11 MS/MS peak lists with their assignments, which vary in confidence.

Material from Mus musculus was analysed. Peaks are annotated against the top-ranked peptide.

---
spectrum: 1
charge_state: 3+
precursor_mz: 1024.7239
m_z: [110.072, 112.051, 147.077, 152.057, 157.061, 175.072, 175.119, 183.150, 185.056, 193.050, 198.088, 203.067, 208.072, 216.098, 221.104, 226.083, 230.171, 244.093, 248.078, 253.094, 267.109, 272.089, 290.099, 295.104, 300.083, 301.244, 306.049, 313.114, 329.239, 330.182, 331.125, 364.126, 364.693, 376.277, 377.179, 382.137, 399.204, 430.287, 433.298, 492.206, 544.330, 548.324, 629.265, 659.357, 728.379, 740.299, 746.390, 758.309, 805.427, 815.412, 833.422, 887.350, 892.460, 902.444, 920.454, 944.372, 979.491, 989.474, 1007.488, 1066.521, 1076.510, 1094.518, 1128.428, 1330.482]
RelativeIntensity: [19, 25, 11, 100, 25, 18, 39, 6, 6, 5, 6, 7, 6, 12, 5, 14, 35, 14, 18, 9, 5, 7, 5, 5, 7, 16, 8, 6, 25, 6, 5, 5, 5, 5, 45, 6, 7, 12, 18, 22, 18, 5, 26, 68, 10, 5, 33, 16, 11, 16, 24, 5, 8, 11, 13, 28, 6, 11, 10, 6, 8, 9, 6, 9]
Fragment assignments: y1 = 175.119; y3 = 377.179; y4 = 492.206; y5 = 629.265; y6 = 758.309; y7 = 887.350; y8 = 944.372; b1 = 329.239; b2 = 430.287; b3 = 544.330; b4 = 659.357; b5 = 746.390; b6 = 833.422; b7 = 920.454; b8 = 1007.488; b9 = 1094.518; y6-H2O = 740.299; y10-H3PO4 = 1128.428; y12-H3PO4 = 1330.482; b5-H2O = 728.379; b6-H2O = 815.412; b7-H2O = 902.444; b8-H2O = 989.474; b9-H2O = 1076.510; a1 = 301.244; a6 = 805.427; a7 = 892.460; a8 = 979.491; a9 = 1066.521; int(SS-CO) = 147.077; int(SS-H2O) = 157.061; int(SS) = 175.072; int(DS-H2O) = 185.056; int(TN-H2O) = 198.088; int(DS) = 203.067; int(TN) = 216.098; int(HD) = 253.094; int(EH) = 267.109; int(DSS-H2O) = 272.089; int(DSS) = 290.099; int(TND-H2O) = 313.114; int(TND) = 331.125; int(EHD-H2O) = 364.126; int(EHD) = 382.137; imm. H = 110.072; whole tag = 230.171
Peptide: (tmt)-VTNDSSSSSSSSSSDSDS(ph)DGEEHDSDR [0.70] / (tmt)-VTNDSSSSSSSSSSDS(ph)DSDGEEHDSDR [0.15]

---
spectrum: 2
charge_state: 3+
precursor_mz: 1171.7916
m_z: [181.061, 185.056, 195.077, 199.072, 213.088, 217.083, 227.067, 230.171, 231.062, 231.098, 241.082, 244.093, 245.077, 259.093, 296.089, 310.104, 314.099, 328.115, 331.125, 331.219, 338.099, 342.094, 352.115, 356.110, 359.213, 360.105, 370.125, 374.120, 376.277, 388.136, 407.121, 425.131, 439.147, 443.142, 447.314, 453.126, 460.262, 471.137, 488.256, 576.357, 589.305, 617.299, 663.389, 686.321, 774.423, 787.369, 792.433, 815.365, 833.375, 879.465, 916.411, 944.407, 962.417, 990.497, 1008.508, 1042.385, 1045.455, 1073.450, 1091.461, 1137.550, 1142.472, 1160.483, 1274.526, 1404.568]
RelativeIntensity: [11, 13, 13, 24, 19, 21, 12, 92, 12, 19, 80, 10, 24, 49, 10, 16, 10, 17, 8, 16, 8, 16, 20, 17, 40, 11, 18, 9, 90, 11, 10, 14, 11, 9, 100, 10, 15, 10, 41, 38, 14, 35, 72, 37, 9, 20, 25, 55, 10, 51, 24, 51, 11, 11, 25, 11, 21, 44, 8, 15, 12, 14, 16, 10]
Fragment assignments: y1 = 376.277; y2 = 447.314; y3 = 576.357; y4 = 663.389; y5 = 792.433; y6 = 879.465; y7 = 1008.508; y8 = 1137.550; b1 = 359.213; b2 = 488.256; b3 = 617.299; b6 = 1042.385; y5-H2O = 774.423; y7-H2O = 990.497; b4-H3PO4 = 686.321; b5-H3PO4 = 815.365; b6-H3PO4 = 944.407; b7-H3PO4 = 1073.450; b8-H3PO4 = 1160.483; b9-H3PO4 = 1274.526; a1 = 331.219; a2 = 460.262; a3 = 589.305; int(ES-H2O) = 199.072; int(ES) = 217.083; int(ED-H2O) = 227.067; int(DD) = 231.062; int(EE-CO) = 231.098; int(EE-H2O) = 241.082; int(NE) = 244.093; int(ED) = 245.077; int(EE) = 259.093; int(ESN) = 331.125; int(EDD-H2O) = 342.094; int(EED-H2O) = 356.110; int(EDD) = 360.105; int(EEE-H2O) = 370.125; int(EED) = 374.120; int(EEE) = 388.136; whole tag = 230.171
Peptide: (tmt)-EEES(ph)EEESNEEEEEDDEEESESEAK(tmt) [0.65] / (tmt)-EEESEEES(ph)NEEEEEDDEEESESEAK(tmt) [0.35]

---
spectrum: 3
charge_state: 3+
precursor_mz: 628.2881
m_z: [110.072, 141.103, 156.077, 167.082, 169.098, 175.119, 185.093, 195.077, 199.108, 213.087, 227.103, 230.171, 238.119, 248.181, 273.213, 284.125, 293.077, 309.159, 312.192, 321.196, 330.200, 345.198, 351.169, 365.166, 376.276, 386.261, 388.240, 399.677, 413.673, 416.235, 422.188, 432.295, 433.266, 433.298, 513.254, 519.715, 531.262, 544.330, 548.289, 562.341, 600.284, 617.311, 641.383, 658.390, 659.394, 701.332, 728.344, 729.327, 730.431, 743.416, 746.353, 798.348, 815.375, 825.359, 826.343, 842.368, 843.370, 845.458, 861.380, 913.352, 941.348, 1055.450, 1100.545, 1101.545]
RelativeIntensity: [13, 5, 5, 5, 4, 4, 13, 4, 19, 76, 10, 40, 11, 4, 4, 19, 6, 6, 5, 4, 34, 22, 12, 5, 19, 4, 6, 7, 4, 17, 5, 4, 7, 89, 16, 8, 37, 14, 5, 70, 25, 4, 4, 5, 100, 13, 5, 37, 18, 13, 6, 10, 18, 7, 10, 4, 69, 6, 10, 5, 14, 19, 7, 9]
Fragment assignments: y1 = 376.276; y2 = 433.298; y3 = 562.341; y4 = 659.394; y4²⁺ = 330.200; y5 = 730.431; y6 = 845.458; b1 = 345.198; b2 = 416.235; b3 = 531.262; b6 = 941.348; y3-H2O = 544.330; y4-H2O = 641.383; y4-H2O²⁺ = 321.196; b3-H2O = 513.254; b4-H3PO4 = 600.284; b5-H3PO4 = 729.327; b6-H3PO4 = 843.370; b8-H3PO4 = 1055.450; a2 = 388.240; a6 = 913.352; int(AP-CO) = 141.103; int(AP) = 169.098; int(PD-CO) = 185.093; int(PE-CO) = 199.108; int(PD) = 213.087; int(PE) = 227.103; int(PDA) = 284.125; whole tag = 230.171
Peptide: (tmt)-DADS(ph)Q(deam)NPDAPEGK(tmt) [0.80] / (tmt)-DADS(ph)QN(deam)PDAPEGK(tmt) [0.15]

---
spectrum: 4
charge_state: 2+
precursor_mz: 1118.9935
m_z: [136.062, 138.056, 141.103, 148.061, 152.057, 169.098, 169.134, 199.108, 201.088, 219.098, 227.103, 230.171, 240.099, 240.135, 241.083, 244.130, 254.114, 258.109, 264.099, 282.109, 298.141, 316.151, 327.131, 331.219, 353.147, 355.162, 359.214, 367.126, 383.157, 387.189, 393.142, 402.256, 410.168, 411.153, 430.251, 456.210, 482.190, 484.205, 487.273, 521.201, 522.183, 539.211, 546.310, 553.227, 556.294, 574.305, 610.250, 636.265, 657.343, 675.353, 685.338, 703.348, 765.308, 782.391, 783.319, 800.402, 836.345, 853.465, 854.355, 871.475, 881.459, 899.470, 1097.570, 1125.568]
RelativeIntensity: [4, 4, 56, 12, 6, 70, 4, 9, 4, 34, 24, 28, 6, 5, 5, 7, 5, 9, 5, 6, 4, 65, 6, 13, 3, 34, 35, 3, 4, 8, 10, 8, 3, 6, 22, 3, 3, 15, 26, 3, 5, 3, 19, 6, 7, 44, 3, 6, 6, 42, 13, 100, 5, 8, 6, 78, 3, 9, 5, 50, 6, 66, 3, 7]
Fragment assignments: y1 = 148.061; y2 = 219.098; y3 = 316.151; y4 = 387.189; b1 = 359.214; b2 = 430.251; b3 = 487.273; b4 = 574.305; b5 = 703.348; b6 = 800.402; b7 = 899.470; b9 = 1125.568; y2-H2O = 201.088; y3-H2O = 298.141; b4-H2O = 556.294; b5-H2O = 685.338; b6-H2O = 782.391; b7-H2O = 881.459; a1 = 331.219; a2 = 402.256; a4 = 546.310; a5 = 675.353; a7 = 871.475; a9 = 1097.570; int(AP-CO) = 141.103; int(AP) = 169.098; int(EP-CO) = 199.108; int(EP) = 227.103; int(EQ-H2O) = 240.099; int(AAP) = 240.135; int(EQ) = 258.109; int(PEQ) = 355.162; int(PEQE) = 484.205; whole tag = 230.171
Peptide: (tmt)-EAGSEPVPEQES(ph)TEAAPAE [0.70] / (tmt)-EAGSEPVPEQEST(ph)EAAPAE [0.30]

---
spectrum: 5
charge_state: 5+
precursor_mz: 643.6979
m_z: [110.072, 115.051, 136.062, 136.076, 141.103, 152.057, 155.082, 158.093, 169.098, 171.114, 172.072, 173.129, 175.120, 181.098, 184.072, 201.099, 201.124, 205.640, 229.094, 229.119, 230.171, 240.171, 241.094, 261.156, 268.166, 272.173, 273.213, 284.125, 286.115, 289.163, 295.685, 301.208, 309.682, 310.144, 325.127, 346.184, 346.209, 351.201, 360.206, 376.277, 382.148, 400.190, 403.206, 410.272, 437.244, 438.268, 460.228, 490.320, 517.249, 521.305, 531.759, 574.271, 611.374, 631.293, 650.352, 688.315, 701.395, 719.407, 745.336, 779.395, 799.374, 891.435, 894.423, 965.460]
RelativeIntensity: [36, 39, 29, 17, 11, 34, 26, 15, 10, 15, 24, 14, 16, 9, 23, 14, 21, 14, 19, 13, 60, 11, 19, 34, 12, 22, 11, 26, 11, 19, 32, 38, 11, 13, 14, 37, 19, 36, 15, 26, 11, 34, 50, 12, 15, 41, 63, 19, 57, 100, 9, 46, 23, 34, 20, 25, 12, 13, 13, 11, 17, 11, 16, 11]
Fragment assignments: none
Peptide: not identified

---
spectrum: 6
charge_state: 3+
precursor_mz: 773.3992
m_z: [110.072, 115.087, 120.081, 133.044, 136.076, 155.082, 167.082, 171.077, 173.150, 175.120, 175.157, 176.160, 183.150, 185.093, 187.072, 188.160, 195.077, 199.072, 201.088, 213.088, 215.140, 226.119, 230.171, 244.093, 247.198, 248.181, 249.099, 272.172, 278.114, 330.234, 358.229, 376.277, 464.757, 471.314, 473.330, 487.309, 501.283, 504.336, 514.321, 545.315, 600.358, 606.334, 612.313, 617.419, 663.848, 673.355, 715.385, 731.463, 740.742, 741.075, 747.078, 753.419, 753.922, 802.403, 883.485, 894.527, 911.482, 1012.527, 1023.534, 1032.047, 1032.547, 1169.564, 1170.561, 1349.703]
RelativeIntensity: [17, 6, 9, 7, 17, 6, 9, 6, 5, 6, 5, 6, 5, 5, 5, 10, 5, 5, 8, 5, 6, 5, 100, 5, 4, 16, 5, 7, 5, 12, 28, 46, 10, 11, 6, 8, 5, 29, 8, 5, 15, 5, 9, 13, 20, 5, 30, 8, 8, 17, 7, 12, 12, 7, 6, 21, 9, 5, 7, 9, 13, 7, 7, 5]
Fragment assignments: y1 = 376.277; y2 = 504.336; y3 = 617.419; y4 = 731.463; y5 = 894.527; y11²⁺ = 802.403; b1 = 358.229; b2 = 471.314; b3 = 600.358; b4 = 715.385; b6²⁺ = 464.757; y2-NH3 = 487.309; y11-H3PO4²⁺ = 753.419; b6-NH3 = 911.482; b7-NH3 = 1012.527; b9-H3PO4²⁺ = 606.334; b10-H3PO4²⁺ = 663.848; a1 = 330.234; parent-H3PO4³⁺ = 740.742; int(TL) = 215.140; int(YN) = 278.114; imm. Y = 136.076; whole tag = 230.171; parent-H3PO4³⁺+i = 741.075; y11-H3PO4²⁺+i = 753.922
Peptide: (tmt)-QLEDGRTLS(ph)DYNIQK(tmt) [0.90] / (tmt)-QLEDGRT(ph)LSDYNIQK(tmt) [0.10]
PTMs: a TMT 6/10/11-plex tag on the N-terminus, phosphorylation on S9 and a TMT 6/10/11-plex tag on K15
Monoisotopic mass: 2317.1721 Da
Mass error: +1.6 ppm
Bonds covered: 10 of 14

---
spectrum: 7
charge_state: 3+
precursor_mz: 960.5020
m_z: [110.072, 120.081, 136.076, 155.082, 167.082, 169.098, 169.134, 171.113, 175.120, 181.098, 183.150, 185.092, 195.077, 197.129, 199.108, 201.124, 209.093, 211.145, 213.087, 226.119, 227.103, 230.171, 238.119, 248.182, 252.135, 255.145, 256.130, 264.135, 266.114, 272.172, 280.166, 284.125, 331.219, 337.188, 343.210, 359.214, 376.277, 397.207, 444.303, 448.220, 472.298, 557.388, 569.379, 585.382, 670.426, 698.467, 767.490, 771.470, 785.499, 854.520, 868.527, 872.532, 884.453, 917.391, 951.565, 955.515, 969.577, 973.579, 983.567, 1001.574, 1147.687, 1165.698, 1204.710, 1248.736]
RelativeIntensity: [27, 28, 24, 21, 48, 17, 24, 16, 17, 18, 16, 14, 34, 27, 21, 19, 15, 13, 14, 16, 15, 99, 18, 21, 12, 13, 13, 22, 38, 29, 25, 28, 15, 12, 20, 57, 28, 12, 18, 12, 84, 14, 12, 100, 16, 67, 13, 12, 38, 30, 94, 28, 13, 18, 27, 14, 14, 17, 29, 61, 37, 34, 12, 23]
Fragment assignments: none
Peptide: none found

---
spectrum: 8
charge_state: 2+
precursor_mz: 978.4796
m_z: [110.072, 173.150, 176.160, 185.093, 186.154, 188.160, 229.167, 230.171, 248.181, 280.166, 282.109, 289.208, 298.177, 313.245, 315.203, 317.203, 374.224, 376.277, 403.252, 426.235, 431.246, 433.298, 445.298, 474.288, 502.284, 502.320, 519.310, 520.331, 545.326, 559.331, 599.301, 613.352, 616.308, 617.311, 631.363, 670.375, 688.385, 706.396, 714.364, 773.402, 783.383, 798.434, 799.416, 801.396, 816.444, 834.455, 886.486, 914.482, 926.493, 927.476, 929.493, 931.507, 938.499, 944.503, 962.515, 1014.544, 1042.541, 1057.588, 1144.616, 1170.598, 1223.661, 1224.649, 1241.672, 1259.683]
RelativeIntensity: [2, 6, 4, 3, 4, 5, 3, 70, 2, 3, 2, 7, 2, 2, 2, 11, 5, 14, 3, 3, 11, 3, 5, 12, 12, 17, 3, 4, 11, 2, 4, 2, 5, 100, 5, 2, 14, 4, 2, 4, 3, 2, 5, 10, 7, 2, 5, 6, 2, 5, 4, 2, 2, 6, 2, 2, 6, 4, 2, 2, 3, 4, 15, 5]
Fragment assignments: y1 = 376.277; b1 = 317.203; b2 = 374.224; b3 = 431.246; b4 = 502.284; b5 = 617.311; b6 = 714.364; b7 = 801.396; b8 = 914.482; b9 = 1042.541; b10 = 1170.598; y2-H3PO4 = 445.298; y3-H3PO4 = 502.320; y4-H3PO4 = 631.363; y5-H3PO4 = 688.385; y6-H3PO4 = 816.444; y7-H3PO4 = 944.503; y8-H3PO4 = 1057.588; y9-H3PO4 = 1144.616; y10-H3PO4 = 1241.672; b5-H2O = 599.301; b7-H2O = 783.383; a1 = 289.208; a3 = 403.252; a4 = 474.288; a7 = 773.402; a8 = 886.486; a9 = 1014.544; parent-H3PO4²⁺ = 929.493; int(PS) = 185.093; int(PSL-H2O) = 280.166; int(PSL) = 298.177; int(PSLQ) = 426.235; whole tag = 230.171
Peptide: (tmt)-SGGADPSLQQGEGS(ph)K(tmt) [0.99]
PTMs: a TMT 6/10/11-plex tag on the N-terminus, phosphorylation on S14 and a TMT 6/10/11-plex tag on K15
Monoisotopic mass: 1954.9403 Da
Mass error: +2.2 ppm
Bonds covered: 11 of 14

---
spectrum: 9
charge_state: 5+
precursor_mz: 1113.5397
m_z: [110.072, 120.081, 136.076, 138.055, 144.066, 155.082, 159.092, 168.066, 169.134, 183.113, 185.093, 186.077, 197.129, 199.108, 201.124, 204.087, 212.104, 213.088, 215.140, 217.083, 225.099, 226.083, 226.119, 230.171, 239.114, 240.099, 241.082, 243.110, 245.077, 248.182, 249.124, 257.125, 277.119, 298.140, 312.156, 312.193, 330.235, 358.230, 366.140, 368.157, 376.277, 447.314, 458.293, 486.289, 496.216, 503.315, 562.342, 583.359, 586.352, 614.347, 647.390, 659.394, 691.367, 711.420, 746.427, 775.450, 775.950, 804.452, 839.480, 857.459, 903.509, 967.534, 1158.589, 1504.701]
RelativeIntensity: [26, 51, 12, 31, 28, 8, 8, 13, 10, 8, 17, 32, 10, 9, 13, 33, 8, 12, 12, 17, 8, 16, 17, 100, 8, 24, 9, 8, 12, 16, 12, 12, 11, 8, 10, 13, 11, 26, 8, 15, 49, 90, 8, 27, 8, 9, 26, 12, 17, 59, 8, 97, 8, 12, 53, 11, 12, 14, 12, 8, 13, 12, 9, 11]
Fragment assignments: none
Peptide: no peptide assigned

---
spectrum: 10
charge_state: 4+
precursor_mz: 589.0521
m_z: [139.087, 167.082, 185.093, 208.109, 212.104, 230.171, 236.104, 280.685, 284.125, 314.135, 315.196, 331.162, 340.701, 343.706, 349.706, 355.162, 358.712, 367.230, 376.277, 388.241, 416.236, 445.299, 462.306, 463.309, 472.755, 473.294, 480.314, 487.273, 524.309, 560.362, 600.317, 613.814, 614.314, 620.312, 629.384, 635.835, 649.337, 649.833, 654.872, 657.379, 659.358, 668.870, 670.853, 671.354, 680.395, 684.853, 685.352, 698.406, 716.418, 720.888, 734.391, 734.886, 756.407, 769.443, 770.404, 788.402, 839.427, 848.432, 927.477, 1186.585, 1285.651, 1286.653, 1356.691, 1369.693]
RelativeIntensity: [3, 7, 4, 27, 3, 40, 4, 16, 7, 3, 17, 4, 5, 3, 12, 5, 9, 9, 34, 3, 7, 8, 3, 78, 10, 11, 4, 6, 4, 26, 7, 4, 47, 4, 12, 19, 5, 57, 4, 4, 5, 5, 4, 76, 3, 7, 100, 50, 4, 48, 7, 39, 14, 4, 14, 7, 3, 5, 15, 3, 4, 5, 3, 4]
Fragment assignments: y1 = 376.277; y2 = 463.309; y3 = 560.362; y3²⁺ = 280.685; b2 = 416.236; b3 = 487.273; b5 = 659.358; b6 = 788.402; b7²⁺ = 472.755; b10²⁺ = 614.314; b11²⁺ = 649.833; b12 = 1369.693; b12²⁺ = 685.352; b13²⁺ = 734.886; b14²⁺ = 770.404; y2-H2O = 445.299; y4-H3PO4 = 629.384; y4-H3PO4²⁺ = 315.196; y5-H3PO4 = 716.418; y5-H3PO4²⁺ = 358.712; b7-NH3 = 927.477; b16-H3PO4²⁺ = 848.432; a2 = 388.241; int(PS-H2O) = 167.082; int(PS) = 185.093; int(PGE) = 284.125; int(PGEA) = 355.162; whole tag = 230.171
Peptide: (tmt)-GEATAERPGEAAVASS(ph)PSK(tmt) [0.98]
PTMs: a TMT 6/10/11-plex tag on the N-terminus, phosphorylation on S16 and a TMT 6/10/11-plex tag on K19
Monoisotopic mass: 2352.1728 Da
Mass error: +2.7 ppm
Bonds covered: 13 of 18

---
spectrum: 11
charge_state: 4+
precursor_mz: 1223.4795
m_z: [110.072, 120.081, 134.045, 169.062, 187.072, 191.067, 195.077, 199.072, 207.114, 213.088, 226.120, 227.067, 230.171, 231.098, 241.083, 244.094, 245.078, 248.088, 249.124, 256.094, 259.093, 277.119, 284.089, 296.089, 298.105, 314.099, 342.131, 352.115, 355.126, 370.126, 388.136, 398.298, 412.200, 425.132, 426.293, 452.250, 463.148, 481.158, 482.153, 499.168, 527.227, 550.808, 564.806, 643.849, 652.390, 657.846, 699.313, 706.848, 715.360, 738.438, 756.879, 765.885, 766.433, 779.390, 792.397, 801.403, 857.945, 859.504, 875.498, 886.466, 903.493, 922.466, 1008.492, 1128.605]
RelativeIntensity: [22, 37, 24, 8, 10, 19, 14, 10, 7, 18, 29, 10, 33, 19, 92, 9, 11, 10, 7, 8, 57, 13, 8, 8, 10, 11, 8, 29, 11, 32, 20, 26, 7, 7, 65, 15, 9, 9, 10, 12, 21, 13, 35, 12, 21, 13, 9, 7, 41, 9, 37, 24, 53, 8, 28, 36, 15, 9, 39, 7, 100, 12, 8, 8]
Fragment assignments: none
Peptide: no peptide assigned